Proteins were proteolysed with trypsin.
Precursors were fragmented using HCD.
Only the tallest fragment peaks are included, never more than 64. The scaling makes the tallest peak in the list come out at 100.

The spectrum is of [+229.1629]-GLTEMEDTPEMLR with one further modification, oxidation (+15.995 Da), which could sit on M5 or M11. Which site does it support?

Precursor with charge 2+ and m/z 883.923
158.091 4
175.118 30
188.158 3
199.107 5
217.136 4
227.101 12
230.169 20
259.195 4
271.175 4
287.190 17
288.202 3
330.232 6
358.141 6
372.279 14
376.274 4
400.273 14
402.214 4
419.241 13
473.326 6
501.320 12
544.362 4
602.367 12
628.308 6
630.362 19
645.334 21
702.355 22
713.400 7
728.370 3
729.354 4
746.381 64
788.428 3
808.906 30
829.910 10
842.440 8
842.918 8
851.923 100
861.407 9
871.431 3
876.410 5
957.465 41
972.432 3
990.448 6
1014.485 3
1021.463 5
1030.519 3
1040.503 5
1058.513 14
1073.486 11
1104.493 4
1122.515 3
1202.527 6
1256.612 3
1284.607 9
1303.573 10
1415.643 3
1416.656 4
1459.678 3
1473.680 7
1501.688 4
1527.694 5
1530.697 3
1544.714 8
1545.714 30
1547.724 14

The residue carrying it is M5: [+229.1629]-GLTEM[+15.9949]EDTPEMLR. What is seen for y3 at 419.241, y5 at 645.334 and y6 at 746.381 fits M5 and does not fit M11.

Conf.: 0.99
Assigned peaks:
y1-17: 158.091
y1: 175.118
whole tag: 230.169
a1: 259.195
y2-17: 271.175
b1: 287.190
y2: 288.202
internal PEM: 358.141
a2: 372.279
b2: 400.273
y3-17: 402.214
y3: 419.241
a3: 473.326
b3: 501.320
a4: 602.367
y5-17: 628.308
b4: 630.362
y5: 645.334
b5-64: 713.400
y6-18: 728.370
y6-17: 729.354
y6: 746.381
b6-64: 842.440
parent-64(2+): 851.923
y7: 861.407
b7-64: 957.465
y8-18: 972.432
y8: 990.448
b7: 1021.463
b8-64: 1058.513
y9-64: 1073.486
b8-18: 1104.493
b8: 1122.515
y10-64: 1202.527
b10-64: 1284.607
y11-64: 1303.573
b11-64: 1415.643
y12-64: 1416.656